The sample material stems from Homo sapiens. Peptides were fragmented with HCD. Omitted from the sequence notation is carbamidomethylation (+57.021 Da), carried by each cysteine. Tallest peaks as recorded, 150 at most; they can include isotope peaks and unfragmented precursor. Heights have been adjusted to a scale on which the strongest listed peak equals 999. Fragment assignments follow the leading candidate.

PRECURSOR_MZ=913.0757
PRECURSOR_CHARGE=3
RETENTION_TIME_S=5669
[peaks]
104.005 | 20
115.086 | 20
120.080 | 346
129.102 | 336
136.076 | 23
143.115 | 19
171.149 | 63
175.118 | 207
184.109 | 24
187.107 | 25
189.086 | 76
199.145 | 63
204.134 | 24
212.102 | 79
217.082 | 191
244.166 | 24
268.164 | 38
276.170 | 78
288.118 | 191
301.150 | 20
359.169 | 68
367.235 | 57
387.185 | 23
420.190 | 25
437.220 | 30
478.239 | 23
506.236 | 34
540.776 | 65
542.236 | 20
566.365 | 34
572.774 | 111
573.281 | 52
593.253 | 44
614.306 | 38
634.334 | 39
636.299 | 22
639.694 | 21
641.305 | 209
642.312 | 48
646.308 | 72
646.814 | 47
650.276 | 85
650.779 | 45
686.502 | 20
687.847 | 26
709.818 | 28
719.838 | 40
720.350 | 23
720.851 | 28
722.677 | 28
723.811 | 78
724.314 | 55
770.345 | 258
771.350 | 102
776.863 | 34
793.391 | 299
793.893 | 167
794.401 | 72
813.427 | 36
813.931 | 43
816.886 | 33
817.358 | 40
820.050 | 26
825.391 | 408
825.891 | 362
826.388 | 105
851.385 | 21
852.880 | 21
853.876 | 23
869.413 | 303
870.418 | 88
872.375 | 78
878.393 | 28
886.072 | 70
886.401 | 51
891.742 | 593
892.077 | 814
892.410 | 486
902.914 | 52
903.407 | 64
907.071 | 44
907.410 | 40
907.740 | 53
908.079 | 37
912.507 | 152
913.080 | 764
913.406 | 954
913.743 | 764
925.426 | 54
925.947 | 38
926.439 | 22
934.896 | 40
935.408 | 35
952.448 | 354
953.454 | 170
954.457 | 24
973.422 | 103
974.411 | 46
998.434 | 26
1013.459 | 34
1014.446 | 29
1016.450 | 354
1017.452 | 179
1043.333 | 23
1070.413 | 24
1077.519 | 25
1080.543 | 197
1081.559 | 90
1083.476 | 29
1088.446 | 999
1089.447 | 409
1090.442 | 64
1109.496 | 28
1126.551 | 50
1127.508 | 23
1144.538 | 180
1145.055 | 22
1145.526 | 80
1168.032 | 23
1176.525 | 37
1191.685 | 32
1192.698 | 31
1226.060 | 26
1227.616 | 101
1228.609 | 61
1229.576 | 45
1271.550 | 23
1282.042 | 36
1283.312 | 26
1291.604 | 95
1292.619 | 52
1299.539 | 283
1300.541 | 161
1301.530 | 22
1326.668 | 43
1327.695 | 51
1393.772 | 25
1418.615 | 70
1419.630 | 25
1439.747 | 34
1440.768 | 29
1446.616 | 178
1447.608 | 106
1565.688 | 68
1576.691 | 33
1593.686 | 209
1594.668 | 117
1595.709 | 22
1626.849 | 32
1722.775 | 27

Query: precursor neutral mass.
2736.205 Da, obtained as 3 × (m/z − 1.00728).

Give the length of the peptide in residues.
23 residues long.

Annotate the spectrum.
m/z 175.118: y1
m/z 437.220: y3
m/z 641.305: y5
m/z 770.345: y6
m/z 869.413: y7
m/z 1016.450: y8
m/z 1144.538: y9
m/z 572.774: y9(2+)
m/z 1291.604: y10
m/z 646.308: y10(2+)
m/z 719.838: y11(2+)
m/z 776.863: y12(2+)
m/z 825.391: y13(2+)
m/z 217.082: b2
m/z 288.118: b3
m/z 387.185: b4
m/z 973.422: b9
m/z 1088.446: b10
m/z 593.253: b11(2+)
m/z 1299.539: b12
m/z 650.276: b12(2+)
m/z 1446.616: b13
m/z 723.811: b13(2+)
m/z 1593.686: b14
m/z 934.896: b16(2+)
m/z 1282.042: b22(2+)
m/z 420.190: y3-17
m/z 952.448: y8-64
m/z 998.434: y8-18
m/z 1080.543: y9-64
m/z 1126.551: y9-18
m/z 1127.508: y9-17
m/z 540.776: y9-64(2+)
m/z 1227.616: y10-64
m/z 614.306: y10-64(2+)
m/z 687.847: y11-64(2+)
m/z 793.391: y13-64(2+)
m/z 816.886: y13-17(2+)
m/z 852.880: b15-17(2+)
m/z 189.086: a2
m/z 1271.550: a12
m/z 1418.615: a13
m/z 1565.688: a14
m/z 891.742: precursor-64(3+)
m/z 907.071: precursor-18(3+)
m/z 913.080: precursor(3+)
m/z 184.109: PN-28 internal
m/z 212.102: PN internal
m/z 276.170: FK internal
m/z 359.169: PNF internal
m/z 506.236: PNFF internal
m/z 634.334: PNFFK internal
m/z 120.080: immonium F
m/z 573.281: y9(2+) isotope
m/z 642.312: y5 isotope
m/z 646.814: y10(2+) isotope
m/z 650.779: b12(2+) isotope
m/z 724.314: b13(2+) isotope
m/z 771.350: y6 isotope
m/z 793.893: y13-64(2+) isotope
m/z 794.401: y13-64(2+) 2nd isotope
m/z 825.891: y13(2+) isotope
m/z 826.388: y13(2+) 2nd isotope
m/z 870.418: y7 isotope
m/z 892.077: precursor-64(3+) isotope
m/z 892.410: precursor-64(3+) 2nd isotope
m/z 907.410: precursor-18(3+) isotope
m/z 907.740: precursor-18(3+) 2nd isotope
m/z 908.079: precursor-18(3+) 3rd isotope
m/z 953.454: y8-64 isotope
m/z 954.457: y8-64 2nd isotope
m/z 1017.452: y8 isotope
m/z 1089.447: b10 isotope
m/z 1090.442: b10 2nd isotope
m/z 1228.609: y10-64 isotope
m/z 1300.541: b12 isotope
m/z 1419.630: a13 isotope
m/z 1447.608: b13 isotope

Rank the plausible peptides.
SEAVADREDDPNFFKM(+15.99)VEGFFDR [confident]

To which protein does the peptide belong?
Glutamate dehydrogenase 1, mitochondrial (GLUD1, P00367), residues 54 to 76.

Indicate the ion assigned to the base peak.
The peak at m/z 1088.446 is the ion b10, which here means the first 10 residues (SEAVADREDD), charge 1+.

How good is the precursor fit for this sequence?
From the calculated m/z, 913.0781, an error of -2.7 ppm follows.

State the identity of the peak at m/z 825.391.
At m/z 825.391 the ion is y13(2+), which denotes the last 13 residues (PNFFKMVEGFFDR), charge 2+.